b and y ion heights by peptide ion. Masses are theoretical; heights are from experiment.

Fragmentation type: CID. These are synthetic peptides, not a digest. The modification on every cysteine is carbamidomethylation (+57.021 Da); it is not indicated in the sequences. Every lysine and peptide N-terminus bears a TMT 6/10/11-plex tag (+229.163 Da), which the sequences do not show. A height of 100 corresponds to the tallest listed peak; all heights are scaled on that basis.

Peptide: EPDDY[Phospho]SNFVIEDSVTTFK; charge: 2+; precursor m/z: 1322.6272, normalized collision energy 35
376.276 ... 4 <y1>; 456.266 ... 3 <b2>; 523.344 ... 12 <y2>; 571.292 ... 23 <b3>; 624.392 ... 14 <y3>;
684.385 ... 4 <y10^2+>; 686.319 ... 27 <b4>; 725.440 ... 23 <y4>; 757.919 ... 2 <y11^2+>; 814.940 ... 3 <y12^2+>;
824.508 ... 6 <y5>; 858.456 ... 6 <y13^2+>; 911.540 ... 71 <y6>; 929.349 ... 5 <b5>; 1016.381 ... 4 <b6>;
1026.567 ... 36 <y7>; 1037.485 ... 12 <y15^2+>; 1094.998 ... 11 <y16^2+>; 1130.424 ... 16 <b7>; 1143.524 ... 10 <y17^2+>;
1155.609 ... 24 <y8>; 1268.694 ... 100 <y9>; 1277.492 ... 55 <b8>; 1367.762 ... 22 <y10>; 1376.561 ... 25 <b9>;
1489.645 ... 16 <b10>; 1514.830 ... 14 <y11>; 1618.688 ... 9 <b11>; 1628.873 ... 3 <y12>; 1715.905 ... 12 <y13>;
1733.714 ... 39 <b12>; 1919.815 ... 4 <b14>; 1958.935 ... 20 <y14>

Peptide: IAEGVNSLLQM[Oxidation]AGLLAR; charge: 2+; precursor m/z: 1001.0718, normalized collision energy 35
343.254 ... 50 <b1>; 543.334 ... 100 <b3>; 600.383 ... 100 <y6>; 699.424 ... 100 <b5>; 813.467 ... 50 <b6>;
1126.667 ... 100 <b9>; 1302.720 ... 50 <y12>; 1458.810 ... 50 <y14>; 1658.889 ... 50 <y16>

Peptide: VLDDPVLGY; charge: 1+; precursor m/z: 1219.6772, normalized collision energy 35
442.323 ... 8 <b2>; 548.308 ... 4 <y5>; 557.350 ... 97 <b3>; 672.377 ... 64 <b4>; 769.429 ... 15 <b5>;
868.498 ... 80 <b6>; 891.446 ... 3 <y8>; 981.582 ... 100 <b7>; 1038.603 ... 64 <b8>

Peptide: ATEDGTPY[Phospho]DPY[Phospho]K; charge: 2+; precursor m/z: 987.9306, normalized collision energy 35
301.207 ... 1 <b1>; 376.276 ... 8 <y1>; 402.255 ... 1 <b2>; 531.298 ... 6 <b3>; 619.305 ... 2 <y2>;
636.761 ... 3 <y7^2+>; 646.325 ... 44 <b4>; 703.346 ... 2 <b5>; 716.358 ... 100 <y3>; 787.307 ... 1 <y10^2+>;
804.394 ... 19 <b6>; 831.385 ... 8 <y4>; 901.446 ... 2 <b7>; 1074.415 ... 4 <y5>; 1144.476 ... 4 <b8>;
1171.468 ... 14 <y6>; 1259.503 ... 37 <b9>; 1329.537 ... 11 <y8>; 1444.564 ... 1 <y9>; 1599.585 ... 2 <b11>

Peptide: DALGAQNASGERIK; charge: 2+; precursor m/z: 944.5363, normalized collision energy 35
345.197 ... 13 <b1>; 376.276 ... 10 <y1>; 416.234 ... 10 <b2>; 489.360 ... 4 <y2>; 529.318 ... 10 <b3>;
552.322 ... 1 <y8^2+>; 586.340 ... 8 <b4>; 616.351 ... 2 <y9^2+>; 645.461 ... 15 <y3>; 651.870 ... 2 <y10^2+>;
657.377 ... 6 <b5>; 680.381 ... 6 <y11^2+>; 700.360 ... 9 <b12^2+>; 736.923 ... 4 <y12^2+>; 756.902 ... 2 <b13^2+>;
772.441 ... 100 <y13^2+>; 774.503 ... 4 <y4>; 785.435 ... 8 <b6>; 831.525 ... 6 <y5>; 899.478 ... 9 <b7>;
918.557 ... 7 <y6>; 970.516 ... 6 <b8>; 989.594 ... 6 <y7>; 1057.548 ... 3 <b9>; 1103.637 ... 9 <y8>;
1114.569 ... 2 <b10>; 1231.696 ... 5 <y9>; 1243.612 ... 6 <b11>; 1302.733 ... 4 <y10>; 1359.754 ... 15 <y11>;
1399.713 ... 2 <b12>; 1472.838 ... 4 <y12>; 1512.797 ... 3 <b13>; 1543.875 ... 8 <y13>

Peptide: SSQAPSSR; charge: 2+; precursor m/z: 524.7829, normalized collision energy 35
175.119 ... 21 <y1>; 259.140 ... 2 <y5^2+>; 262.151 ... 6 <y2>; 317.202 ... 13 <b1>; 323.169 ... 3 <y6^2+>;
349.183 ... 3 <y3>; 366.685 ... 1 <y7^2+>; 404.234 ... 12 <b2>; 446.236 ... 30 <y4>; 517.273 ... 81 <y5>;
532.293 ... 29 <b3>; 603.330 ... 100 <b4>; 645.331 ... 10 <y6>; 700.383 ... 6 <b5>; 732.363 ... 19 <y7>;
787.415 ... 15 <b6>; 874.447 ... 29 <b7>